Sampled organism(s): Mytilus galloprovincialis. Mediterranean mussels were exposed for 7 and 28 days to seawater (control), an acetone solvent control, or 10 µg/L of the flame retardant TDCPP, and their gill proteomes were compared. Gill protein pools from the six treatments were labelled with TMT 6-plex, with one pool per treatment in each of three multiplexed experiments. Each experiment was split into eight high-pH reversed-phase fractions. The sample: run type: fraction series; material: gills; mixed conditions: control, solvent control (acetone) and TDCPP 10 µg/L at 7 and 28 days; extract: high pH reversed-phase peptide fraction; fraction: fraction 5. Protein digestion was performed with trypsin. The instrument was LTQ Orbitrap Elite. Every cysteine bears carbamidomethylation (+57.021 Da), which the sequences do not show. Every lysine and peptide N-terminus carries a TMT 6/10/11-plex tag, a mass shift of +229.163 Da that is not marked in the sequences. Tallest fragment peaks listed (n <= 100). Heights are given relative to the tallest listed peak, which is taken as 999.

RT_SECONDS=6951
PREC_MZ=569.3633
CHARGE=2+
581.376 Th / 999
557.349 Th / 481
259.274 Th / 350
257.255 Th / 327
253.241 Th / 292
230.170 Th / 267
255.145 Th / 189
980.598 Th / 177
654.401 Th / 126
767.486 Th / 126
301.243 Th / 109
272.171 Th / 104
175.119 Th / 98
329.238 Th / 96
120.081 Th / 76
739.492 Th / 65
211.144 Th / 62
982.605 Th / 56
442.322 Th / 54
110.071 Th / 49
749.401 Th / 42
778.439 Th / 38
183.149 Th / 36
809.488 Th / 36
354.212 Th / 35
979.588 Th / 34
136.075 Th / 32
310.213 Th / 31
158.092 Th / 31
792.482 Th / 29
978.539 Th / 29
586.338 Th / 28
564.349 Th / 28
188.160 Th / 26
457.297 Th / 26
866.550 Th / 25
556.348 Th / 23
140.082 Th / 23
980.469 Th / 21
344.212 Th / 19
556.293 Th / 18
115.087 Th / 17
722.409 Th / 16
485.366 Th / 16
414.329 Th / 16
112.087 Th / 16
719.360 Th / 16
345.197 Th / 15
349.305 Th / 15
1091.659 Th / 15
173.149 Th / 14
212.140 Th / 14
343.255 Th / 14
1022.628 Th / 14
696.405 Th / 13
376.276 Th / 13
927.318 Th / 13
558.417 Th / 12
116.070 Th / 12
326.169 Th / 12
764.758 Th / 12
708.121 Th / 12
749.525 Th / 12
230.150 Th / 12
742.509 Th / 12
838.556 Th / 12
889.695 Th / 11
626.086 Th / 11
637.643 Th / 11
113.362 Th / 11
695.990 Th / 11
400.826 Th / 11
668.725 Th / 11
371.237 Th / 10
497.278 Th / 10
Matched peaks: R-NH3 immonium 112.087, y(1)-NH3+ 158.092, y(1)+ 175.119, int(PI-CO) 183.149, int(PI) 211.144, cleaved tag 230.170, y(2)-NH3+ 255.145, y(2)+ 272.171, a(1)+ 301.243, int(PIV) 310.213, int(IDP) 326.169, b(1)+ 329.238, y(3)-NH3+ 354.212, y(3)+ 371.237, a(2)+ 414.329, b(2)+ 442.322, b(3)+ 557.349, y(5)-NH3+ 564.349, y(5)+ 581.376, b(4)+ 654.401, y(6)+ 696.405, a(5)+ 739.492, b(5)+ 767.486, y(7)+ 809.488, a(6)+ 838.556, b(6)+ 866.550
Top hit: VIDPIVPR
Confidence: high
Modified residues: only the fixed ones; Error: +0.0 ppm; Matched intensity: 60%; Cleavages seen: 7 of 7; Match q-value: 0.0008; Precursor neutral mass: 1136.712 Da